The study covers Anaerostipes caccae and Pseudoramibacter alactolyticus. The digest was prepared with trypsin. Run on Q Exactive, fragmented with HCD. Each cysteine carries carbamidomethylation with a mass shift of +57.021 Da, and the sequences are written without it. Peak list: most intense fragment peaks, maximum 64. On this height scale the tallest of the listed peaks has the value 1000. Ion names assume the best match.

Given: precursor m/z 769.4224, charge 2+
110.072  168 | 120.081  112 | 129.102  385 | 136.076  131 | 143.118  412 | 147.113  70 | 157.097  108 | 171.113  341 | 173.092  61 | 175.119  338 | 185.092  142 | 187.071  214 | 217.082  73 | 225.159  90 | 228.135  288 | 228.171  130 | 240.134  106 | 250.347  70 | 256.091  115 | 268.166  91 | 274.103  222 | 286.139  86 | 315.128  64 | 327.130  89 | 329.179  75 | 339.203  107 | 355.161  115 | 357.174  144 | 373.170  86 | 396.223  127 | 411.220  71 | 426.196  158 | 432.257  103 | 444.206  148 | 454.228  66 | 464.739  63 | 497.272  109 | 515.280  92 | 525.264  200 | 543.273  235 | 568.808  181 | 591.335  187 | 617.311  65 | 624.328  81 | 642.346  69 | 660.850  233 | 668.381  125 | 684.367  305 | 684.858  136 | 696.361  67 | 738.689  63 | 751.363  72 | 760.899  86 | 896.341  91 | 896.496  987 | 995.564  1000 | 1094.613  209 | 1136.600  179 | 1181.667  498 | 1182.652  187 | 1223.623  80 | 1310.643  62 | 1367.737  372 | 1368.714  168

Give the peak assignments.
995.564 is y8, 896.496 is y7, 1181.667 is y10, 143.118 is a2, 129.102 is int VG-CO, 1367.737 is y12, 171.113 is b2, 175.119 is y1, 684.367 is y12^2, 228.135 is b3, 543.273 is b6, 274.103 is int GES, 187.071 is int GE, 525.264 is b6-H2O, 591.335 is y10^2, 1182.652 is b12-H2O, 426.196 is b5-H2O, 444.206 is b5, 357.174 is b4, 136.076 is Imm-Y, 228.171 is int VK, 256.091 is int GES-H2O, 157.097 is int VG, 515.280 is a6, 268.166 is int PVA, 327.130 is int YY, 286.139 is int VGE, 373.170 is int VGES, 760.899 is precursor-NH3^2, 624.328 is b7-H2O, 329.179 is a4, 217.082 is int ES, 751.363 is y6-NH3, 642.346 is b7

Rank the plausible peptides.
{"AVGESVVKPVAYYR": "very high"}

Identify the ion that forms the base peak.
For m/z 995.564, the assignment is y8: the last 8 residues (VKPVAYYR), charge 1+.

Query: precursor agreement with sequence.
Calculation gives m/z 769.4223, hence an error of +0.1 ppm.

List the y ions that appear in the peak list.
y1, y7, y8, y10 and y12.

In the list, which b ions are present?
b2, b3, b4, b5, b6 and b7.